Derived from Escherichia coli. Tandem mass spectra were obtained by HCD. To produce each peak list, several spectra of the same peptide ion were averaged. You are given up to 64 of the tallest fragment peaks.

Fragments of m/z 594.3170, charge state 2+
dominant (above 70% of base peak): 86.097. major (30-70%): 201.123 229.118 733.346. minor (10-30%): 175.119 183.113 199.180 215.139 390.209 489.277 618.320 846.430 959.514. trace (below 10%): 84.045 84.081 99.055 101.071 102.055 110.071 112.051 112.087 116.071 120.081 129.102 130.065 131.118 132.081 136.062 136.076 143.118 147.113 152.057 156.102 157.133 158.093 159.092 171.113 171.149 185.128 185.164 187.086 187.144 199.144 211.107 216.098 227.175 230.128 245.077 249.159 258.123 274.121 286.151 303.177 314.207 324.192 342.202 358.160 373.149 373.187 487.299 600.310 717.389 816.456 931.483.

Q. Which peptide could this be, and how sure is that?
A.
* EVLLDEVSQR (99%)

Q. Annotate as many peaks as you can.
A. 86.097 is immonium L/I | 201.123 is a(2) | 229.118 is b(2) | 733.346 is y(6) | 175.119 is y(1) | 618.320 is y(5) | 846.430 is y(7) | 199.180 is internal LL-CO | 489.277 is y(4) | 959.514 is y(8) | 390.209 is y(3) | 211.107 is b(2)-H2O | 102.055 is a(1) | 342.202 is b(3) | 84.045 is immonium E-H2O | 245.077 is internal DE | 324.192 is b(3)-H2O | 216.098 is internal SQ | 314.207 is a(3) | 227.175 is internal LL | 158.093 is y(1)-NH3 | 286.151 is y(2)-NH3 | 101.071 is immonium Q | 358.160 is internal LDE | 600.310 is y(5)-H2O | 303.177 is y(2) | 112.087 is immonium R-NH3

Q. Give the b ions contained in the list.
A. b2 and b3.

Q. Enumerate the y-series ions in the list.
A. y1, y2, y3, y4, y5, y6, y7 and y8.

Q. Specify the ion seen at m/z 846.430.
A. At m/z 846.430 the ion is y(7), which denotes the last 7 residues (LDEVSQR), charge 1+.